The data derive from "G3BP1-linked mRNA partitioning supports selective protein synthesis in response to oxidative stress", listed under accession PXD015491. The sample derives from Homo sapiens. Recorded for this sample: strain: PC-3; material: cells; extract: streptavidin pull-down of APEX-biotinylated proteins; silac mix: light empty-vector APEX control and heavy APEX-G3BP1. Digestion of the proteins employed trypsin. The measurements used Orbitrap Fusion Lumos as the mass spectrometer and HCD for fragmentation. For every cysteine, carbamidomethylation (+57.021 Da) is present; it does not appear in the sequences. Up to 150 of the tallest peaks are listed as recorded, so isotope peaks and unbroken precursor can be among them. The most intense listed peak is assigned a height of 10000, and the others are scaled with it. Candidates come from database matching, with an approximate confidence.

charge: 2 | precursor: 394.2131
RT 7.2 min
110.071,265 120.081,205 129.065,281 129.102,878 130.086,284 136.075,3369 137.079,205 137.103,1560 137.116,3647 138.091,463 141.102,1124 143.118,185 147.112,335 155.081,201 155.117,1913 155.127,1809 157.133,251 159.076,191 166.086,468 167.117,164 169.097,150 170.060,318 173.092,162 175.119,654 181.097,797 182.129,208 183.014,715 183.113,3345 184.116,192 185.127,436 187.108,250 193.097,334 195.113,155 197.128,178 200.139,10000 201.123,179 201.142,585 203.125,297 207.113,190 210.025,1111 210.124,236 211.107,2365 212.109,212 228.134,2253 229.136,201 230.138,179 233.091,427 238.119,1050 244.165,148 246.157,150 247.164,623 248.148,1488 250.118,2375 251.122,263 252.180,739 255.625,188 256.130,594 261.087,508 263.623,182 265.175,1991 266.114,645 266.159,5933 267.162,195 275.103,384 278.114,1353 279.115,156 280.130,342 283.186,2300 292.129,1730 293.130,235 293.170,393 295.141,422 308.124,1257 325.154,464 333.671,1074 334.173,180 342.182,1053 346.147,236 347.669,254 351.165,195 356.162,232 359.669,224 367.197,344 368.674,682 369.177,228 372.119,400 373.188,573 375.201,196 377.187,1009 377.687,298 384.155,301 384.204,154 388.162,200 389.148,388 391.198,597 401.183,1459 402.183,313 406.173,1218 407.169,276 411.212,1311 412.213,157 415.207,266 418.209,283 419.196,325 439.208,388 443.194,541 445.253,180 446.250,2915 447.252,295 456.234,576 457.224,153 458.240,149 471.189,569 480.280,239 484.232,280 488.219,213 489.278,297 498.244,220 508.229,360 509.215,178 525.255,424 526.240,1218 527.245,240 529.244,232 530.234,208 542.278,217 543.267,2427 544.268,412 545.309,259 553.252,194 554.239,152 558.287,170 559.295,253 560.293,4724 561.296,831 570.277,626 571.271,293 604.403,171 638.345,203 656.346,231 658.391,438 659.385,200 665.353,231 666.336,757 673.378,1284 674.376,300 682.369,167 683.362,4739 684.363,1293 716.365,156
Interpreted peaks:
155.13,y1 +K[+8.0142]
283.19,y3 +GA
446.25,y4 +Y
673.38,y7 +GAV
137.12,y1-H2O
265.18,y3-H2O
266.16,y3-NH3
656.35,y7-NH3
325.15,b4-NH3
488.22,b5-NH3
136.08,Imm-Y
137.08,Imm-Y isotope
267.16,y3-NH3 isotope
447.25,y4 isotope
674.38,y7 isotope
Best hit: NGAVYGAK[+8.0142], 99%
Modified residues: a heavy SILAC label on K8; Molecular formula: C28[13C]6H54N8[15N]2O11; Monoisotopic mass: 786.4116 Da; Intensity explained: 22%; Bond coverage: 4 of 7; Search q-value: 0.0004; Protein match: Peroxisomal membrane protein 4 (PXMP4, Q9Y6I8); Measured neutral mass: 786.412 Da; Order taken from the database: G2-V4, G6-A7